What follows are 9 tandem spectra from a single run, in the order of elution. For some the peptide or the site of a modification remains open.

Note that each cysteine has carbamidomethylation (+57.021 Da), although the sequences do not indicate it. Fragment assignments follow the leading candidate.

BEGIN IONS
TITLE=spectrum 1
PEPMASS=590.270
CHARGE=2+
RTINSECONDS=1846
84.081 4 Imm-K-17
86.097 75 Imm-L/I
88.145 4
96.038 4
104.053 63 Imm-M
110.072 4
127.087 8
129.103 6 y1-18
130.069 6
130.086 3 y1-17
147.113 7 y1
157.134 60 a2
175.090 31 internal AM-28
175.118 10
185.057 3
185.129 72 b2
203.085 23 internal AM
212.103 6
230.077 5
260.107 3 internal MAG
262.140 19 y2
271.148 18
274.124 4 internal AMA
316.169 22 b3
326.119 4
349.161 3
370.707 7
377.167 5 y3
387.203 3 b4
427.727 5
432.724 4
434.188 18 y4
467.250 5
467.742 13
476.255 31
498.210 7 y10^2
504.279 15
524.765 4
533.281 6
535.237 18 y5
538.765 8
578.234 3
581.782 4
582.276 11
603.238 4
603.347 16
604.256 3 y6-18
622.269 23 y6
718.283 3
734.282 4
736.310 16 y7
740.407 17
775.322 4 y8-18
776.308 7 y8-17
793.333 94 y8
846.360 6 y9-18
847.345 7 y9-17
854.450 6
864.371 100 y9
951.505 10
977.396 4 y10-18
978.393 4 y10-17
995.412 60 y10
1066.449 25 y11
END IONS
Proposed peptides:
1. LAMAGNSTGDDK | 99%
Elemental formula: C46H78N14O20S; Theoretical neutral mass: 1178.5238 Da; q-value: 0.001; Protein match: Outer membrane protein (PBR_0331, D8DXY2); Neutral mass: 1178.525 Da

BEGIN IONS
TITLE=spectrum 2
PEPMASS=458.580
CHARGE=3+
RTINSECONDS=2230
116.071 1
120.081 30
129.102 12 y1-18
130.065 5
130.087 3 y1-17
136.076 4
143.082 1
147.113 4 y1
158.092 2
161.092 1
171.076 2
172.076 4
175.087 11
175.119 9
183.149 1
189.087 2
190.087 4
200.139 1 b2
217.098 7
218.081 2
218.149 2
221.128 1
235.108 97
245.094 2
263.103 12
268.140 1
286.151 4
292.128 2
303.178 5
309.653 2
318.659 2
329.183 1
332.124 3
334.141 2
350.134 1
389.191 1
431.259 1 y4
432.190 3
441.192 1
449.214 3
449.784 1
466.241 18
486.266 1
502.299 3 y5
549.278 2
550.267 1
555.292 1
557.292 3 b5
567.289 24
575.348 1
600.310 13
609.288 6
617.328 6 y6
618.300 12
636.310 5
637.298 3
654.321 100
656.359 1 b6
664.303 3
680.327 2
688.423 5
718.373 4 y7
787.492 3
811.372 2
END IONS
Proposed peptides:
1. AKVEEVTDANGLK | 90%
Elemental formula: C58H100N16O22; Theoretical neutral mass: 1372.7198 Da; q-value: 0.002; Protein match: Immunogenic 23 kDa lipoprotein PG3 (PBR_1942, D8DWB4); Neutral mass: 1372.718 Da

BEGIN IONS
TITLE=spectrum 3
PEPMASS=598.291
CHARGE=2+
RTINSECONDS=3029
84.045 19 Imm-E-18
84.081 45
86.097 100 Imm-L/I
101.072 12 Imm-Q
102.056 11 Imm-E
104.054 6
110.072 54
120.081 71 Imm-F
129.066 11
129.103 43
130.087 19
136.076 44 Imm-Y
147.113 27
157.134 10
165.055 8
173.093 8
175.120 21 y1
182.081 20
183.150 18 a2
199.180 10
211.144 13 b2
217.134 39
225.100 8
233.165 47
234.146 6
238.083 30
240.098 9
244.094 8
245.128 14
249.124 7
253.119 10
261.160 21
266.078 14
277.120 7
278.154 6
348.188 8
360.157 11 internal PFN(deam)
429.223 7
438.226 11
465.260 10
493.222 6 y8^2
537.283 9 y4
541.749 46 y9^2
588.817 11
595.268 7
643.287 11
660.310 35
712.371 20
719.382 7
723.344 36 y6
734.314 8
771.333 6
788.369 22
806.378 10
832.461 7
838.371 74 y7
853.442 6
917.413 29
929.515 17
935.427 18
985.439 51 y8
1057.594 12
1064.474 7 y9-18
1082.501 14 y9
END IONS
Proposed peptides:
1. IPFN(deam)GEYQAR | 99%
Elemental formula: C54H78N14O17; Theoretical neutral mass: 1194.5669 Da; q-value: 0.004; Protein match: Uncharacterized protein (PBR_0183, D8DZX6); Neutral mass: 1194.567 Da

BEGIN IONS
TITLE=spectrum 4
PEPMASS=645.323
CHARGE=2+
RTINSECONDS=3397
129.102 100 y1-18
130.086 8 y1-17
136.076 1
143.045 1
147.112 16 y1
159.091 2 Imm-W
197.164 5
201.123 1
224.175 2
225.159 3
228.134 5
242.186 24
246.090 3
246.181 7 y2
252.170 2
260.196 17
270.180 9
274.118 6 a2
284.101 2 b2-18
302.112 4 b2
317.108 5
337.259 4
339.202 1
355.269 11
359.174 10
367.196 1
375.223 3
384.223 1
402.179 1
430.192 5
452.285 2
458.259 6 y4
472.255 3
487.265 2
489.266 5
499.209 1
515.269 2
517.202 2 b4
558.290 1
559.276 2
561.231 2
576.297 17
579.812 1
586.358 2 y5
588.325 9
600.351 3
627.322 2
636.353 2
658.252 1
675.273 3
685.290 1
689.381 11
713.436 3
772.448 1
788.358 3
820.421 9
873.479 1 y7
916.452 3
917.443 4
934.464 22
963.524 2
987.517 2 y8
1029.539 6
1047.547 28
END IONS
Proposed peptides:
1. DWNTWKPDVK selected as M+1 | 90%
Elemental formula: C60H85N15O17; Theoretical neutral mass: 1287.6248 Da; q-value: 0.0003; Protein match: Uncharacterized protein (PBR_0736, D8DT57); Neutral mass: 1288.631 Da (M+1 peak)

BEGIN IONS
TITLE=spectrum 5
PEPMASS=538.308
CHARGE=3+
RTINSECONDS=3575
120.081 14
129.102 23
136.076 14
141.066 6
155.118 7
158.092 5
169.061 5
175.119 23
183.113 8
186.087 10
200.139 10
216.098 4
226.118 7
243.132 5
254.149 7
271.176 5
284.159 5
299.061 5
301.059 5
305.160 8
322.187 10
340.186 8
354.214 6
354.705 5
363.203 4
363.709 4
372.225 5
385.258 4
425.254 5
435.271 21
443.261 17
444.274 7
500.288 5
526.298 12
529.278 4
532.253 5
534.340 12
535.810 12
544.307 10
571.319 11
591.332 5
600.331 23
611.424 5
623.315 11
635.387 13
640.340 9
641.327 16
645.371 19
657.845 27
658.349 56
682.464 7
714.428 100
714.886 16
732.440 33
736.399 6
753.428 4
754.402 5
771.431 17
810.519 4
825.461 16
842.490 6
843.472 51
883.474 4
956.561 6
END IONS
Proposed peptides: not identified
Neutral mass: 1611.902 Da

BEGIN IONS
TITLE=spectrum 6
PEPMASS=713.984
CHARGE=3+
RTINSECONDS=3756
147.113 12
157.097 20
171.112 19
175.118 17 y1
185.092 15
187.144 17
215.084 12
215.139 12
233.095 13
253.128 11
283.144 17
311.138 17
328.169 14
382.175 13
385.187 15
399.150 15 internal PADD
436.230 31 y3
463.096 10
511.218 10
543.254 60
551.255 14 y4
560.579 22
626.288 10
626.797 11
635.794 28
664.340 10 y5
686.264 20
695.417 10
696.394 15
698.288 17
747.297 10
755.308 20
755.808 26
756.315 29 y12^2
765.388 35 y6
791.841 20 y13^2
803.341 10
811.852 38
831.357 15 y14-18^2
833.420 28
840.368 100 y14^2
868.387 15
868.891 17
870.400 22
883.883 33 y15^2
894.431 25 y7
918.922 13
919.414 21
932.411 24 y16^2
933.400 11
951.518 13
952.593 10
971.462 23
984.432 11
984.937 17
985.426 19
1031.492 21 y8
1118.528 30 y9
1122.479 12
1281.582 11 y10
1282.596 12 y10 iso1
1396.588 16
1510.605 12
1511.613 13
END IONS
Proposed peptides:
1. AGFPSPADDYSHETLDFNR selected as M+1 | 99%
Elemental formula: C94H131N25O33; Theoretical neutral mass: 2137.9341 Da; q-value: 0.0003; Protein match: Protein UmuD (PBR_2646, D8DX23); Neutral mass: 2138.930 Da (M+1 peak)

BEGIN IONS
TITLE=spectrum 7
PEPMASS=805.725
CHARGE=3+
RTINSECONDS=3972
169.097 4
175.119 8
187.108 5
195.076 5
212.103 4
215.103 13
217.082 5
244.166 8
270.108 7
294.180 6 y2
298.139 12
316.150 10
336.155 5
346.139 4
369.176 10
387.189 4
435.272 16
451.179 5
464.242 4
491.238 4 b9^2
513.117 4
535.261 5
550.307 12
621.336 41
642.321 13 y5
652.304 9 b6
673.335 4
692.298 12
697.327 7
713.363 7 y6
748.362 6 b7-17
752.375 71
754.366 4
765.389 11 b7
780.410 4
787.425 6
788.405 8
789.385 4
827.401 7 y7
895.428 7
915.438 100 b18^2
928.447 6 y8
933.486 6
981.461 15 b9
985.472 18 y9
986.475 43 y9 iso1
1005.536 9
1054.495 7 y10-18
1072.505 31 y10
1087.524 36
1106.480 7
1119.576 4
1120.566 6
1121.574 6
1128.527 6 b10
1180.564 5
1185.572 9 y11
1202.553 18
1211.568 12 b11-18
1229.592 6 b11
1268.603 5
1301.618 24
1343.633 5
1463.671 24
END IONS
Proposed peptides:
1. LNHATDITDFTISGTNAGYQFK selected as M+1 | 99%
Elemental formula: C107H160N28O36; Theoretical neutral mass: 2413.1550 Da; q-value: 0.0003; Protein match: Putative lipoprotein (PBR_2739, D8DZ26); Neutral mass: 2414.153 Da (M+1 peak)

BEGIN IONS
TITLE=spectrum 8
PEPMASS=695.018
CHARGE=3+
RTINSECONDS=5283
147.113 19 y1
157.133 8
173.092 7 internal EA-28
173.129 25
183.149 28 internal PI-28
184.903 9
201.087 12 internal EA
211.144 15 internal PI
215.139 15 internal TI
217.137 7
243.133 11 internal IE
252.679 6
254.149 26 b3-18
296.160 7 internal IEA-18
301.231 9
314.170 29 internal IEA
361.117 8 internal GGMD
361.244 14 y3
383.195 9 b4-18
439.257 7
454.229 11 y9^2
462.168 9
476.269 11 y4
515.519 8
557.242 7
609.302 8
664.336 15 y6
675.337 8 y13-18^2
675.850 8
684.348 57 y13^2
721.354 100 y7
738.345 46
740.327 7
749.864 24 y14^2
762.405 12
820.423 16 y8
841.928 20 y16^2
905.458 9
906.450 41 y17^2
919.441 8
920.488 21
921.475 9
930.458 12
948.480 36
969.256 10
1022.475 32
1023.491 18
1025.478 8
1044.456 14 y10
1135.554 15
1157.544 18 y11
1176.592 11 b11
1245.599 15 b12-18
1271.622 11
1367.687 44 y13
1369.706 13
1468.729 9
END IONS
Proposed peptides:
1. ASIEALMPIIDSVGGMDTIK and a sodium ion in place of a proton (+21.982 Da), position not fixed by the fragments | 90%
Protein match: Glucokinase (glcK, D8DZL8); Neutral mass: 2082.032 Da

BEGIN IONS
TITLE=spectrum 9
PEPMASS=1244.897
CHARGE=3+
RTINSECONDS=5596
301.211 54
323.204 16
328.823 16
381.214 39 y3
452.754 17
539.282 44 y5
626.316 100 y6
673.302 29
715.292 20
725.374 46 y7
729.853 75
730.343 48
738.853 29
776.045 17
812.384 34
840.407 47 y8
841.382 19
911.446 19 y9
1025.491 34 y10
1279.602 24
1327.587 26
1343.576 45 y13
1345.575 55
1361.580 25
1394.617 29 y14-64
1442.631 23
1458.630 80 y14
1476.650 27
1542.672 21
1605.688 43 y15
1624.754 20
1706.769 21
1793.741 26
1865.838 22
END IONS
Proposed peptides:
1. IGQDGSTTTSWAGTLFLMASTFDGNM(ox)NADVSGTYAK selected as M+1 | 85%
Elemental formula: C160H243N41O58S2; Theoretical neutral mass: 3730.6767 Da; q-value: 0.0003; Protein match: Outer membrane protein (PBR_0331, D8DXY2); Neutral mass: 3731.669 Da (M+1 peak)

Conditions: The sample was prepared from Segatella baroniae B14. Experimental condition: strain: B14; material: cells; medium: M2-B. The proteins were cleaved with trypsin. Fragmentation by HCD; spectra measured on Q Exactive HF.